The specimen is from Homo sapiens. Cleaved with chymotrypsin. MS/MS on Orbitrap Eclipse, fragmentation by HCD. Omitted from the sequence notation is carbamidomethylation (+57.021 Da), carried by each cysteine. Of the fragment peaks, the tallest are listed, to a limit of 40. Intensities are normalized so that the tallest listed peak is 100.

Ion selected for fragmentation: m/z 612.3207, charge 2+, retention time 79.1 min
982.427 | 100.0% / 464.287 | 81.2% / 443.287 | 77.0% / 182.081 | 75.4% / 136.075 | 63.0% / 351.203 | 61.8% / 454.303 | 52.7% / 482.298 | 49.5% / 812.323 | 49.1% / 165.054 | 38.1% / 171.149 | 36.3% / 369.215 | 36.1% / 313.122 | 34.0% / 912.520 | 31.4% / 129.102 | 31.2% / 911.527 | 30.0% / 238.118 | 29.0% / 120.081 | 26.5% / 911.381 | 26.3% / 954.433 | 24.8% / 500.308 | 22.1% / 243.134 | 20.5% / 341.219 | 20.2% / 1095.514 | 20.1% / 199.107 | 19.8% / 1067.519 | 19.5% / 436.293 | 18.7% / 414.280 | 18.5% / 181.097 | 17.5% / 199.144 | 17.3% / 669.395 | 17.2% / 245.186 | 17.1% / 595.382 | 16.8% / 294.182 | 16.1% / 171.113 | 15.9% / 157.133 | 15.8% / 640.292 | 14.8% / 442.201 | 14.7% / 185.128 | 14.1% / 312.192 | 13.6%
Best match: LKIAQDLEMY 0.90
Modified residues: none
Elemental formula: C55H90N12O17S
Precursor error: +0.1 ppm
Explained intensity: 17%
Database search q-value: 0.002
Measured neutral mass: 1222.627 Da
Stretches of unproven order: L1-D6, L7-E8
Annotated peaks:
982.427 | 100.0% [?] / 464.287 | 81.2% [?] / 443.287 | 77.0% [?] / 182.081 | 75.4% [y1] / 136.075 | 63.0% [Imm-Y] / 351.203 | 61.8% [?] / 454.303 | 52.7% [?] / 482.298 | 49.5% [?] / 812.323 | 49.1% [?] / 165.054 | 38.1% [?] / 171.149 | 36.3% [?] / 369.215 | 36.1% [?] / 313.122 | 34.0% [y2] / 912.520 | 31.4% [?] / 129.102 | 31.2% [?] / 911.527 | 30.0% [b8] / 238.118 | 29.0% [?] / 120.081 | 26.5% [?] / 911.381 | 26.3% [?] / 954.433 | 24.8% [?] / 500.308 | 22.1% [?] / 243.134 | 20.5% [?] / 341.219 | 20.2% [?] / 1095.514 | 20.1% [?] / 199.107 | 19.8% [?] / 1067.519 | 19.5% [?] / 436.293 | 18.7% [?] / 414.280 | 18.5% [?] / 181.097 | 17.5% [?] / 199.144 | 17.3% [?] / 669.395 | 17.2% [b6] / 245.186 | 17.1% [?] / 595.382 | 16.8% [?] / 294.182 | 16.1% [?] / 171.113 | 15.9% [?] / 157.133 | 15.8% [?] / 640.292 | 14.8% [?] / 442.201 | 14.7% [?] / 185.128 | 14.1% [?] / 312.192 | 13.6% [?]